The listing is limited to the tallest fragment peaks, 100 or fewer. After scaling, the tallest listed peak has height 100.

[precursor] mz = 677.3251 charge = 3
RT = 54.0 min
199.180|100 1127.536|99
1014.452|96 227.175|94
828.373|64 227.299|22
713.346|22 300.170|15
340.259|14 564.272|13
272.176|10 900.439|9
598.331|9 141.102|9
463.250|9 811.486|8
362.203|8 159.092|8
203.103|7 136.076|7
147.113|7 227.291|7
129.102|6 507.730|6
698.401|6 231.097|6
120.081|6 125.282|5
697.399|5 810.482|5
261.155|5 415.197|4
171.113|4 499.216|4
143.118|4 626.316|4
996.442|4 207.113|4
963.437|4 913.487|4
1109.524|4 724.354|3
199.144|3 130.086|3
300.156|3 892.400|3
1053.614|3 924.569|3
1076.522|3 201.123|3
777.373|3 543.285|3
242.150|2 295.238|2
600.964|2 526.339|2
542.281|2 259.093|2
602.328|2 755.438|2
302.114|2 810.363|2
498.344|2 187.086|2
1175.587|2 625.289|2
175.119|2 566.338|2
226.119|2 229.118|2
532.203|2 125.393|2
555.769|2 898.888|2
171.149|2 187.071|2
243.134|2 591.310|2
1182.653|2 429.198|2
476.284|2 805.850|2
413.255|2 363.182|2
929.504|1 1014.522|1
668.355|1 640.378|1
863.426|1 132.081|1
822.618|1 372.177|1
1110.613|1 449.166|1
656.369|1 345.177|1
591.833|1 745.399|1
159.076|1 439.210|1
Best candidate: TEPGFHWVIADGEDTTVR (confidence 90%)
PTMs: none; Formula: C90H132N24O30; Bond coverage: 10 of 17; Source protein: Deoxyribonuclease-1-like 1 (DNASE1L1, P49184); Residues: 202-219; Taxon: Homo sapiens; Observed mass: 2028.953 Da
Fragment annotation:
y1 175.119
y4 476.284
y5 591.310
y7 777.373
y8 892.400
y9 963.437
y10 1076.522
y11 1175.587
y16++ 900.439
b2 231.097
b15++ 828.373
a2 203.103
a3 300.156
F immonium 120.081
W immonium 159.092
Probably co-isolated: LIIWDSYTTNK [z=2] - y1 147.113, b2 227.175, y2 261.155, b3 340.259, y3 362.203, y4 463.250, b4 526.339, y5 626.316, y6 713.346, y8 1014.452, y9 1127.536

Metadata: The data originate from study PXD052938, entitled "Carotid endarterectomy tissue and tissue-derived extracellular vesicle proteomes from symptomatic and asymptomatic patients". Organism(s): Homo sapiens. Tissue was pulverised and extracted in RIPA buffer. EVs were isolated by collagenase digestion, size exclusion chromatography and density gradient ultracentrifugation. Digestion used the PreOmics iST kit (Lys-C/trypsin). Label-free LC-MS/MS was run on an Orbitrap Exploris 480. The digest was prepared with trypsin. Fragmentation by HCD; spectra measured on Orbitrap Exploris 480.